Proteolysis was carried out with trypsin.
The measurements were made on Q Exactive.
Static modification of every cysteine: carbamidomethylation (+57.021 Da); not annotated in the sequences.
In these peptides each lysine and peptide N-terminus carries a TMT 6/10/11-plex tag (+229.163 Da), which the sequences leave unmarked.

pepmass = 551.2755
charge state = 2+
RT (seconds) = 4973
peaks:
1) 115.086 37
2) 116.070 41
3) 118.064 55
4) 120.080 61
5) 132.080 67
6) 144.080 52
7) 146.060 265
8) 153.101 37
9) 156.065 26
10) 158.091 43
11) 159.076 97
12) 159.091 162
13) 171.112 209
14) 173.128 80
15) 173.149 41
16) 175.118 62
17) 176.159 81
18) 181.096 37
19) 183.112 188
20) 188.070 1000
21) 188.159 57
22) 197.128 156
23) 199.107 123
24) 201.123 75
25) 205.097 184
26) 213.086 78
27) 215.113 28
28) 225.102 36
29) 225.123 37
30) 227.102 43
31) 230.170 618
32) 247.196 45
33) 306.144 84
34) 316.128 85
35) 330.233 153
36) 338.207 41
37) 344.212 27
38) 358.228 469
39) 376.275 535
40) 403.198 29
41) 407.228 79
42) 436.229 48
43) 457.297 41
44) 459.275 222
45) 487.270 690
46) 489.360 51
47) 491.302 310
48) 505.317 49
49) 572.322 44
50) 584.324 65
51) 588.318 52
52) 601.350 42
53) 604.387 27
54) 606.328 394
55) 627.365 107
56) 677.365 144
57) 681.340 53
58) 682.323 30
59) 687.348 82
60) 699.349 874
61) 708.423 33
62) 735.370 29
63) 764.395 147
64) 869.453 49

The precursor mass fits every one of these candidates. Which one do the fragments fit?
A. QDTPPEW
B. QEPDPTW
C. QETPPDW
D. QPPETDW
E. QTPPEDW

Candidate B: QEPDPTW. Counting the matched b and y ions gives 2 for A, 7 for B, 4 for C, 2 for D and 3 for E.

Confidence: 0.99
Marked peaks: y(1) = 205.097; y(2) = 306.144; y(3) = 403.198; b(1) = 358.228; b(2) = 487.270; b(3) = 584.324; b(4) = 699.349; b(4)-H2O = 681.340; b(4)-NH3 = 682.323; a(1) = 330.233; a(2) = 459.275; immonium W = 159.091; whole tag = 230.170